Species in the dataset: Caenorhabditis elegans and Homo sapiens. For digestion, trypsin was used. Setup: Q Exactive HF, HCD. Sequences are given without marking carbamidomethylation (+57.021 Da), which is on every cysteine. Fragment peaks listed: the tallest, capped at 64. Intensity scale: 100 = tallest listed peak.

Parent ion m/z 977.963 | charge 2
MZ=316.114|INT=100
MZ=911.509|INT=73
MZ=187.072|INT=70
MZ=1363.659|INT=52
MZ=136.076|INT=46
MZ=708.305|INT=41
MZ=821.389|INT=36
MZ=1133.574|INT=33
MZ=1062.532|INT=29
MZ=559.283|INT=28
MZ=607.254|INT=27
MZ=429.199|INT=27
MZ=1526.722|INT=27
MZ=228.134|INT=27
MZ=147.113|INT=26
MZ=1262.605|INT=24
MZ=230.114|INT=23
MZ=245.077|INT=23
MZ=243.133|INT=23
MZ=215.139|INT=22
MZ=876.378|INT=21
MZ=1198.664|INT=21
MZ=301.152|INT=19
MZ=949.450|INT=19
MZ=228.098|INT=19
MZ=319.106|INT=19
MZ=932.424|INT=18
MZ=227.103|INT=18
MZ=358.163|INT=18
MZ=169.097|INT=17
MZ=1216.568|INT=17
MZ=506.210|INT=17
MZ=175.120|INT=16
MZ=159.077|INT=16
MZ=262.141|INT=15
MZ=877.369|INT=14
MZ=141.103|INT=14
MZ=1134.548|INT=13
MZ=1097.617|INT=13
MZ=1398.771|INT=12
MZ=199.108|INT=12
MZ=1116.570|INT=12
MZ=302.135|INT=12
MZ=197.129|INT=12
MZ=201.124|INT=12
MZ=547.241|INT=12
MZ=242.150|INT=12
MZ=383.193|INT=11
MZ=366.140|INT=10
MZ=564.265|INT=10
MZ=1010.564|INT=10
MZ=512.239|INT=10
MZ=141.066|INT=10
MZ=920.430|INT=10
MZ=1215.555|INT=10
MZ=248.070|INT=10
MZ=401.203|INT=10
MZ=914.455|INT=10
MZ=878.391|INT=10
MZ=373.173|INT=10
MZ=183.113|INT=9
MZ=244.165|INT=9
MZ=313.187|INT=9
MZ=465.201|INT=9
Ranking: {"ADELYTEALQLTTDEDK": "very high, 99%"}
Elemental formula: C83H131N19O35; Calculated mass: 1953.9055 Da; Matched intensity: 58%; Protein: UNC-45 (unc-45, G5EG62); Stretches of unproven order: A1-D2, D14-E15
Marked peaks: 316.114 [b3], 187.072 [b2], 1363.659 [y12], 136.076 [imm. Y], 708.305 [y6], 821.389 [y7], 1133.574 [y10], 1062.532 [y9], 607.254 [y5], 429.199 [b4], 1526.722 [y13], 147.113 [y1], 1262.605 [y11], 245.077 [DE internal], 243.133 [EL internal], 215.139 [LT internal], 949.450 [y8], 932.424 [y8-NH3], 358.163 [DEL internal], 506.210 [y4], 159.077 [a2], 262.141 [y2], 302.135 [TEA internal], 197.129 [LT-H2O internal], 242.150 [LQ internal], 401.203 [a4], 373.173 [y3-H2O], 313.187 [ALQ internal], 465.201 [YTEA internal]